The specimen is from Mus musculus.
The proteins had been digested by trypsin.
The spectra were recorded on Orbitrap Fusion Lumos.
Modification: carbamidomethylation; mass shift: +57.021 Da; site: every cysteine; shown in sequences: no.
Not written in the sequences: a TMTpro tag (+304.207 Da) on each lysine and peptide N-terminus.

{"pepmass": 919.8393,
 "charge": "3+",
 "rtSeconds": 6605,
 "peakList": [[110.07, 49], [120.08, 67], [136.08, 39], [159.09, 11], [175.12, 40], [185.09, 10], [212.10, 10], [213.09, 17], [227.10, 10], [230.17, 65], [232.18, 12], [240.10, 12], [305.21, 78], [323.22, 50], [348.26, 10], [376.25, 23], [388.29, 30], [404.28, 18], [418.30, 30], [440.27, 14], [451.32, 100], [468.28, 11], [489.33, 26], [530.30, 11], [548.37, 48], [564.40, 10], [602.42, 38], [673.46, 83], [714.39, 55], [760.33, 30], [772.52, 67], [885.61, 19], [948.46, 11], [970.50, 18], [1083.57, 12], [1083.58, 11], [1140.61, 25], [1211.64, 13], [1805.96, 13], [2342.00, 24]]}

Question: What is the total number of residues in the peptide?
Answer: Residues: 24.

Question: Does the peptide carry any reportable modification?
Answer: Negative.

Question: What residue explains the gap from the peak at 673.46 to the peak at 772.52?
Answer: It works out to 99.06, which fits valine (V) (residue mass 99.07).

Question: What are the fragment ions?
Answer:
175.12  y1
305.21  cleaved tag
348.26  a1
376.25  b1
489.33  b2
530.30  y5
602.42  b3
673.46  b4
714.39  y7
772.52  b5
885.61  b6
970.50  y9
1083.58  y10
1140.61  y11
1211.64  y12

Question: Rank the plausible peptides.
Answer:
1) AIIAVLSTEEQSAGLQQPSGIGQR - very strong

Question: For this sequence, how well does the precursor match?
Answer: Computed m/z 919.8404, giving -1.2 ppm error.

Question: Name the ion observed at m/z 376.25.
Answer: The signal at m/z 376.25 corresponds to b1, namely the first residue (A), charge 1+.